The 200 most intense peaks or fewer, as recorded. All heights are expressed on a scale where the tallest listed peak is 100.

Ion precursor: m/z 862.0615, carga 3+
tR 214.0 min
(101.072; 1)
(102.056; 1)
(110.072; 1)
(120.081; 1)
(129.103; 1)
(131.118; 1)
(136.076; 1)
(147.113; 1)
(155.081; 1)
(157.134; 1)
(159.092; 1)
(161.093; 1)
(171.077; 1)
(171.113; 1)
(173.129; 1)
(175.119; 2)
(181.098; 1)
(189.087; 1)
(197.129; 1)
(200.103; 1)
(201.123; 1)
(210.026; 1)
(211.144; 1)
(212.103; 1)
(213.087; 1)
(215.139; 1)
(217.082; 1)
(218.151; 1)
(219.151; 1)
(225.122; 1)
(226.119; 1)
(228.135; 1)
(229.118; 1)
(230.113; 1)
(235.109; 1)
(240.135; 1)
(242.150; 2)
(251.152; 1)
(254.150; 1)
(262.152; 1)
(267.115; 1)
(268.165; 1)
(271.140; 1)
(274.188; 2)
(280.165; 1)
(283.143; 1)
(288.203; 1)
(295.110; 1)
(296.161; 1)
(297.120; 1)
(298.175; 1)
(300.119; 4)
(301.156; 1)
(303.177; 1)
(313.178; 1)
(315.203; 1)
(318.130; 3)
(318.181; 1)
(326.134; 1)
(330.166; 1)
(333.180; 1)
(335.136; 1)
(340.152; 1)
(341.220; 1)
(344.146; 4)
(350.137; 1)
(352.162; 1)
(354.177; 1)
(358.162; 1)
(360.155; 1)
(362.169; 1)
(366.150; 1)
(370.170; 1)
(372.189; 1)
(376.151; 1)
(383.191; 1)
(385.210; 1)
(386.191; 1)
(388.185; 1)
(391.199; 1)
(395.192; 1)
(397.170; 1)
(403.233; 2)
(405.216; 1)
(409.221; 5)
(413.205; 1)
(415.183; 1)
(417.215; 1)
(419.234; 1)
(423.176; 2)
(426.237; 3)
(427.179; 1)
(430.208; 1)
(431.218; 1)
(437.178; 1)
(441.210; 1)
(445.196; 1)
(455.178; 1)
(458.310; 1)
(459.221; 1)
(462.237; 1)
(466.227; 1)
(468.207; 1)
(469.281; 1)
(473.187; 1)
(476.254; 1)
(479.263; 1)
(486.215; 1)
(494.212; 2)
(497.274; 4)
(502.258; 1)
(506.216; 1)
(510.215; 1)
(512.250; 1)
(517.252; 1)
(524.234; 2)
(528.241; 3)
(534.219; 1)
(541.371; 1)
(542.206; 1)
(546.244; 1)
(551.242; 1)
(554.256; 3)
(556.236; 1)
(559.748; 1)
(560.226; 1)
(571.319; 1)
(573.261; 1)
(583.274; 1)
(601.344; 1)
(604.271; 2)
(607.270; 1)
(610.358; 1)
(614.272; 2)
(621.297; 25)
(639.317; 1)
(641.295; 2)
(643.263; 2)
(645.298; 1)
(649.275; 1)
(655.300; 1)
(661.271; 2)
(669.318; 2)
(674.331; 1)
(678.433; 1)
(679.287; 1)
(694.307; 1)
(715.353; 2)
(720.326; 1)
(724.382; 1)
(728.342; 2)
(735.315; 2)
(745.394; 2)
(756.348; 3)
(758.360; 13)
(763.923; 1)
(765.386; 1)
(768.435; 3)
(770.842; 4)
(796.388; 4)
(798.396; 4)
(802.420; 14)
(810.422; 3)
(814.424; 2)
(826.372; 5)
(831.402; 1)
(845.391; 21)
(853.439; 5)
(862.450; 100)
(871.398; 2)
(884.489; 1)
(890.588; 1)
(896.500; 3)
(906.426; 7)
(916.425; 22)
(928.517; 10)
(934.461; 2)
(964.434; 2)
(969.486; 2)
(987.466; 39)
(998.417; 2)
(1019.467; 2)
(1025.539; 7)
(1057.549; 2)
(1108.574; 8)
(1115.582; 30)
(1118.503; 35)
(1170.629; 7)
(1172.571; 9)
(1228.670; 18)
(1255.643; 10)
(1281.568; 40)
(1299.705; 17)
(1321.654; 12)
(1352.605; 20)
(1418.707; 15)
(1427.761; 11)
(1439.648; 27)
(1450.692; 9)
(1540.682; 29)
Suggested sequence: TSELDDLAAQTSAYMAASHPDFSR
ID confidence: secure, 99%
Also possible: none in contention
PTMs: none
Share of listed intensity explained: 44%
Bonds covered: 18 of 23
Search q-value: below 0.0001
Protein match: Ribonucleoside-diphosphate reductase (BN1205_013310, B9PYC5)
Location: 111-134
Precursor neutral mass: 2583.163 Da
Residues the ladder does not order: T1-S2, L7-A8, A16-S18, P20-D21
Fragment matches:
mz,ion
175.119,y1
262.152,y2
409.221,y3
621.297,y5
758.360,y6
987.466,y9
1118.503,y10
559.748,y10^2
1281.568,y11
641.295,y11^2
1352.605,y12
1439.648,y13
720.326,y13^2
1540.682,y14
770.842,y14^2
189.087,b2
318.130,b3
431.218,b4
546.244,b5
661.271,b6
845.391,b8
916.425,b9
604.271,y5-17
551.242,y10-17^2
826.372,y15-17^2
171.077,b2-18
300.119,b3-18
413.205,b4-18
643.263,b6-18
756.348,b7-18
161.093,a2
200.103,internal AQ
201.123,internal LD-28
212.103,internal QT-18
213.087,internal PD
217.082,internal SE
229.118,internal LD
230.113,internal QT
235.109,internal AY
267.115,internal YM-28
271.140,internal AAQ
295.110,internal YM
330.166,internal SEL
340.152,internal ELD-18
344.146,internal LDD
350.137,internal DFS
358.162,internal ELD
360.155,internal PDF
366.150,internal AYM
372.189,internal AAQT
388.185,internal AQTS
415.183,internal DDLA
437.178,internal SHPD
445.196,internal SELD
473.187,internal ELDD
101.072,immonium Q
102.056,immonium E
110.072,immonium H
120.081,immonium F
136.076,immonium Y

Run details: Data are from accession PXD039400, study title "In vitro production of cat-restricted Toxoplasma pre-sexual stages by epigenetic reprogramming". Species in the dataset: Homo sapiens and Toxoplasma gondii RH. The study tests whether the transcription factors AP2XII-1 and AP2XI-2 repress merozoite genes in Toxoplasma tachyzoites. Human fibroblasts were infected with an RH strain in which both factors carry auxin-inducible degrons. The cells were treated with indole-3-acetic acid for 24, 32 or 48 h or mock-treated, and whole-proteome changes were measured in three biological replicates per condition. Sample details: strain: RH AP2XII-1 mAID / AP2XI-2 mAID; material: infected human foreskin fibroblast cells; genotype: AP2XII-1 and AP2XI-2 conditional double knockdown (auxin-inducible degron); treatment: indole-3-acetic acid (AP2 depletion); time: 48 h; medium: DMEM with 10% fetal bovine serum. Digest: trypsin. Instrument: Q Exactive HF.